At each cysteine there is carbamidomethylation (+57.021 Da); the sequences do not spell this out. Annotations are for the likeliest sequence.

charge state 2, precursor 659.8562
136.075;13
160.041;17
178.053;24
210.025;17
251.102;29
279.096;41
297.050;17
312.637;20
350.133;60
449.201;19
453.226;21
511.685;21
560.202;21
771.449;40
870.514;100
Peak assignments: 771.449 is y7+, 870.514 is y8+ +V, 279.096 is b2+ +DY, 350.133 is b3+ +A, 449.201 is b4+ +V, 251.102 is a2+, 136.075 is imm(Y)
Call: DYAVVLNQLGAR (prob. 90%)
Mods: none
Chemical formula: C58H95N17O18
Calculated mass: 1317.7041 Da
Precursor error: -4.7 ppm
From protein: Cullin-7 (CUL7, Q14999)
Protein positions: 741-752
Species: Homo sapiens
Observed mass: 1317.698 Da
Residues the ladder does not order: D1-Y2, L6-R12

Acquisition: The sample is from Homo sapiens. Sample details: strain: HTR-8/SVneo; material: cell lysate; treatment: anti-HA immunoprecipitation; extract: anti-HA immunoprecipitate, in-gel tryptic digest. Peptides were produced with trypsin as the protease. Measured on Orbitrap Eclipse. Fragments with a clear isotope pattern were recalculated as singly charged ions.